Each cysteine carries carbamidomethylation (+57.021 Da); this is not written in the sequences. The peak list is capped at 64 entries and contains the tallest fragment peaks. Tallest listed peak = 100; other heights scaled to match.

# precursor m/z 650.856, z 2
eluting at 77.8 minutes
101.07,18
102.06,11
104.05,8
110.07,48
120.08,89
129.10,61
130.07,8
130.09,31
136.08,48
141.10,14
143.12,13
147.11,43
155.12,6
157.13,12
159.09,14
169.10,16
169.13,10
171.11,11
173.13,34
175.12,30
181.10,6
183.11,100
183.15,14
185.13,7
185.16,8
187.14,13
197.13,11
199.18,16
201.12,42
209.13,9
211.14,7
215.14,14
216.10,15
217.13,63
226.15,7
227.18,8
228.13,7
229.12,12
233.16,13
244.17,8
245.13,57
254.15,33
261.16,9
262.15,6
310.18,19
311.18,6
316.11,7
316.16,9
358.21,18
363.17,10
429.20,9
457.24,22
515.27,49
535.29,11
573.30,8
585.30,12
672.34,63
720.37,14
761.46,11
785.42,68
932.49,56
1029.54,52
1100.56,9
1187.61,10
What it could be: {"LSAPFISQFYK": "secure, 99%"}
Modifications: none | Intensity explained: 75% | Bonds covered: 10 of 10 | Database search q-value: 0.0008 | Organism: Homo sapiens | Precursor neutral mass: 1299.697 Da | Stretches of unproven order: none
Marked peaks: 147.11 (y1); 310.18 (y2); 457.24 (y3); 585.30 (y4); 672.34 (y5); 785.42 (y6); 932.49 (y7); 1029.54 (y8); 515.27 (y8 2+); 1187.61 (y10); 201.12 (b2); 129.10 (y1-H2O); 130.09 (y1-NH3); 183.11 (b2-H2O); 254.15 (b3-H2O); 173.13 (a2); 244.17 (a3); 141.10 (internal-AP-CO); 169.10 (internal-AP); 216.10 (internal-SQ); 217.13 (internal-PF-CO); 233.16 (internal-FI-CO); 245.13 (internal-PF); 261.16 (internal-FI); 316.16 (internal-APF); 358.21 (internal-PFI); 363.17 (internal-SQF); 573.30 (internal-PFISQ); 720.37 (internal-PFISQF); 101.07 (Imm-Q); 120.08 (Imm-F); 136.08 (Imm-Y)

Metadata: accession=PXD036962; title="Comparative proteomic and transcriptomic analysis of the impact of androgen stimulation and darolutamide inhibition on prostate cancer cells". Organism of origin: Homo sapiens. Digestion protease: trypsin. MS instrument: Q Exactive Plus | fragmentation: HCD.